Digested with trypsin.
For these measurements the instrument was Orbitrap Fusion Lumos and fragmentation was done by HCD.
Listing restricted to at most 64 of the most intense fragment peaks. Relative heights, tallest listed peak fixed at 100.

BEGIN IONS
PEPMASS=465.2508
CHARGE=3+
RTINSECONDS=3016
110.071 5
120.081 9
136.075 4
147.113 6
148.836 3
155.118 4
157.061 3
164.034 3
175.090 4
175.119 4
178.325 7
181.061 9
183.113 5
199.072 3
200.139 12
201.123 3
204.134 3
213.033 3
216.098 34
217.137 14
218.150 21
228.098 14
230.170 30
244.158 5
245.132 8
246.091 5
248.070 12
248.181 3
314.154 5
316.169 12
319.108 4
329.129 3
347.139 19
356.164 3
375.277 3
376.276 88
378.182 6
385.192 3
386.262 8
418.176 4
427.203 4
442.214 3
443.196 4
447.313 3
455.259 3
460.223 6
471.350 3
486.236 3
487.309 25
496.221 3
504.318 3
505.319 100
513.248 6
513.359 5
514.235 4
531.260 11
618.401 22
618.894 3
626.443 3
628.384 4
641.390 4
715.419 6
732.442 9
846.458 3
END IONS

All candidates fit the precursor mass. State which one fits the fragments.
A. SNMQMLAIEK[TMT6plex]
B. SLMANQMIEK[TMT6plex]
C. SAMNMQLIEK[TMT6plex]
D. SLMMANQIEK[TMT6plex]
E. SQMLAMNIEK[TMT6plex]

E
Matched b and y ions by option: 3 for A, 4 for B, 3 for C, 4 for D and 8 for E.

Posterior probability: 0.99
Fragment matches: b2-NH3 199.072; b2 216.098; internal ML-CO 217.137; tag ion 230.170; y2-H2O++ 244.158; internal ML 245.132; internal MN 246.091; internal MLA 316.169; b3-H2O 329.129; b3 347.139; y1 376.276; b4-H2O 442.214; b4-NH3 443.196; b4 460.223; y2-H2O 487.309; y2 505.319; b5-H2O 513.248; b5-NH3 514.235; b5 531.260; y3 618.401; y4-NH3 715.419; y4 732.442; y5-NH3 846.458